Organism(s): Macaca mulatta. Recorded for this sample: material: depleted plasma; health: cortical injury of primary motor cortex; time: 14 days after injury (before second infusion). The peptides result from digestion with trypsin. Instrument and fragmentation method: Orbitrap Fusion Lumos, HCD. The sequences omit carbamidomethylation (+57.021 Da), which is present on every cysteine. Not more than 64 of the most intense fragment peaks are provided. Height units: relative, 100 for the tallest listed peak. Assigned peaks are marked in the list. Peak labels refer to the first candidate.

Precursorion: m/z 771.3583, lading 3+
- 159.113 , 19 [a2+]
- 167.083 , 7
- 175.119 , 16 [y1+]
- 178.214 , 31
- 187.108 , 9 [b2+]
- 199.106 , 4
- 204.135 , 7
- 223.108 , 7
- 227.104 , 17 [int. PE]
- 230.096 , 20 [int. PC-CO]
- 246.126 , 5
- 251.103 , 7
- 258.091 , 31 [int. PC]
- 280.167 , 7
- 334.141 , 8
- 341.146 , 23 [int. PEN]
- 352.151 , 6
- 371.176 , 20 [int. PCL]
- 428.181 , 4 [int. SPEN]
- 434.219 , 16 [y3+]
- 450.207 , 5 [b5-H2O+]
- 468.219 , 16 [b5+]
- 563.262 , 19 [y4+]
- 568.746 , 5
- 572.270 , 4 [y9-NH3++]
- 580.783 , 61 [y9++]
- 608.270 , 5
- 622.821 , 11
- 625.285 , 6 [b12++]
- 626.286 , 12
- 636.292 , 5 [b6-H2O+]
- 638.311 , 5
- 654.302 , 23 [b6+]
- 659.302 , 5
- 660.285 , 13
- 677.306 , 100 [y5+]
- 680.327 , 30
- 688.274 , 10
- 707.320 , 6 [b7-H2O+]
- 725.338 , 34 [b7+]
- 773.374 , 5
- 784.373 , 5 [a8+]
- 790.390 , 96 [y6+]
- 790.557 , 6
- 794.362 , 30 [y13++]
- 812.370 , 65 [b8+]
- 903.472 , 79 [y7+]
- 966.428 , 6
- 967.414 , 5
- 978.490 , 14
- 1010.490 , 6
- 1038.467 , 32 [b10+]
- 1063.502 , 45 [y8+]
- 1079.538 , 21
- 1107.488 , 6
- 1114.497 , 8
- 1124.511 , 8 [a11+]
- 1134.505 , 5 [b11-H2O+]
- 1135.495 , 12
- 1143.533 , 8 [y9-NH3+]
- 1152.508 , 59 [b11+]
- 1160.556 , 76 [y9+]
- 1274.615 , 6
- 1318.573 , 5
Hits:
1) SVGSHWASPENPCLINECVR, 99%
Mods: only the fixed ones | Backbone bonds with an ion: 14 of 19 | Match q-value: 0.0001